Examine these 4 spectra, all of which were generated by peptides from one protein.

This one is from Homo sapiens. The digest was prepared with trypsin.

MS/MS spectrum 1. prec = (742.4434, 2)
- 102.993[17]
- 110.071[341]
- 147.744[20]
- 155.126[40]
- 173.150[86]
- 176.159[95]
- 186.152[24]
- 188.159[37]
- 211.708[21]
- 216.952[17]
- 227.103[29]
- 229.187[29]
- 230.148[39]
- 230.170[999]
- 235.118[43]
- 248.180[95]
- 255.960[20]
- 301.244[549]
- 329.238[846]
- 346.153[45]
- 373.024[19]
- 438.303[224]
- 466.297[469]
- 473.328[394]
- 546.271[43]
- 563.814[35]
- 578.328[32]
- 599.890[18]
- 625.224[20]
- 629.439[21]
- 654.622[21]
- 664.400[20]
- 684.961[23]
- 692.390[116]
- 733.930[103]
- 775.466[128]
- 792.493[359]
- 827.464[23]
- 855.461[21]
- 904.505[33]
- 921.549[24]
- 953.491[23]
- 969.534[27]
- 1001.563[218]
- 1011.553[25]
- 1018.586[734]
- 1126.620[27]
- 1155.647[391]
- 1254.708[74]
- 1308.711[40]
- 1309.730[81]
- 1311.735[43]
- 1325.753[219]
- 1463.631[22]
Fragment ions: 473.328 (y2), 792.493 (y4), 1018.586 (y6), 1155.647 (y7), 578.328 (y7(2+)), 329.238 (b1), 466.297 (b2), 692.390 (b4), 855.461 (b5), 1011.553 (b6), 775.466 (y4-NH3), 904.505 (y5-NH3), 1001.563 (y6-NH3), 301.244 (a1), 438.303 (a2), 664.400 (a4), 827.464 (a5), 733.930 (precursor-NH3(2+)), 227.103 (PE internal), 235.118 (HP internal), 110.071 (imm H), 230.170 (intact tag)
ID: [+229.1629]-VHPEYRPK[+229.1629] - 99%

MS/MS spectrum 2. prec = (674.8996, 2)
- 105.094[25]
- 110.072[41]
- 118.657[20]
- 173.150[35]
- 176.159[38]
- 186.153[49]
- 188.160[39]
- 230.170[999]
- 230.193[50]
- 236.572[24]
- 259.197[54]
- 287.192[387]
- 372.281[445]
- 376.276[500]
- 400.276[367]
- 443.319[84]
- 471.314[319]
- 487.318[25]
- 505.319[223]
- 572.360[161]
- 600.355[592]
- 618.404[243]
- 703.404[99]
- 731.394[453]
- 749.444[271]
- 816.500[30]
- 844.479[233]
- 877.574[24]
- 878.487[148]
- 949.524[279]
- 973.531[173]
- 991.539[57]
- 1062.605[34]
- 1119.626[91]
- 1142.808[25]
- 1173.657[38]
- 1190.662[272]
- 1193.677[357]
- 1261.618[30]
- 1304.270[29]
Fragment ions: 376.276 (y1), 505.319 (y2), 618.404 (y3), 749.444 (y4), 878.487 (y5), 949.524 (y6), 1062.605 (y7), 287.192 (b1), 400.276 (b2), 471.314 (b3), 600.355 (b4), 731.394 (b5), 844.479 (b6), 973.531 (b7), 259.197 (a1), 372.281 (a2), 443.319 (a3), 572.360 (a4), 703.404 (a5), 230.170 (intact tag)
ID: [+229.1629]-GIAQ[+0.9840]MLEK[+229.1629] - 99%

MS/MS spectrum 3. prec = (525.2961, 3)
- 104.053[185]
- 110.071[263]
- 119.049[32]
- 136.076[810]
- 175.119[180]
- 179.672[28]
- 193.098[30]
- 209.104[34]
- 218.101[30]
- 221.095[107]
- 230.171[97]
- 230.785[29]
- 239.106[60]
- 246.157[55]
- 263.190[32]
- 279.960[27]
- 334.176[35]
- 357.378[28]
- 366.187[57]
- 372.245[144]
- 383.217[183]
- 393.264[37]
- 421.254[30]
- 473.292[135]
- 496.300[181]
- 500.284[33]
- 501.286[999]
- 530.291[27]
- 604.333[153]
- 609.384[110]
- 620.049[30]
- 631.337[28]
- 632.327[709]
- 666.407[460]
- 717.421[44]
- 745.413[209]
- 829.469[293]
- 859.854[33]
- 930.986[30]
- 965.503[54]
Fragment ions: 175.119 (y1), 246.157 (y2), 383.217 (y3), 496.300 (y4), 609.384 (y5), 666.407 (y6), 829.469 (y7), 372.245 (b2), 501.286 (b3), 632.327 (b4), 745.413 (b5), 965.503 (b7), 366.187 (y3-NH3), 473.292 (a3), 604.333 (a4), 717.421 (a5), 193.098 (YG-CO internal), 209.104 (HA internal), 221.095 (YG internal), 334.176 (LYG internal), 421.254 (GLIH internal), 104.053 (imm M), 110.071 (imm H), 136.076 (imm Y), 230.171 (intact tag)
ID: [+229.1629]-AAEMLYGLIHAR - 99%

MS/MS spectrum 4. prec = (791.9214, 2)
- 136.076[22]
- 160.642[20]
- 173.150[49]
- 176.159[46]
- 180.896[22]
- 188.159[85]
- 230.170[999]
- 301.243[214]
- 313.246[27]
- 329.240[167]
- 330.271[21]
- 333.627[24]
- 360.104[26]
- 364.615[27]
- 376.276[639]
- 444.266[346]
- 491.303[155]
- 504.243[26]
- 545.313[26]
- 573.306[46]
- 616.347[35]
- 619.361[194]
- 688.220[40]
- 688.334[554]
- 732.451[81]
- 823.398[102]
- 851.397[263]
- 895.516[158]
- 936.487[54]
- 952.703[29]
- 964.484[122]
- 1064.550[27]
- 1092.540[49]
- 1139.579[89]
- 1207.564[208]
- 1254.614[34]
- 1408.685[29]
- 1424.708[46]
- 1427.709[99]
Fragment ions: 376.276 (y1), 491.303 (y2), 619.361 (y3), 732.451 (y4), 895.516 (y5), 1139.579 (y7), 1254.614 (y8), 329.240 (b1), 444.266 (b2), 573.306 (b3), 688.334 (b4), 851.397 (b5), 964.484 (b6), 1092.540 (b7), 1207.564 (b8), 301.243 (a1), 545.313 (a3), 823.398 (a5), 936.487 (a6), 1064.550 (a7), 360.104 (DED internal), 136.076 (imm Y), 230.170 (intact tag)
ID: [+229.1629]-VDEDYIQDK[+229.1629] - 99%

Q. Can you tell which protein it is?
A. Casein kinase II subunit beta (CSNK2B, P67870).

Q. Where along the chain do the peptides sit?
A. VDEDYIQDK (25-33), AAEMLYGLIHAR (75-86), GIAQMLEK (93-100), VHPEYRPK (170-177).

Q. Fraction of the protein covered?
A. Covered residues: 37/215 (17%).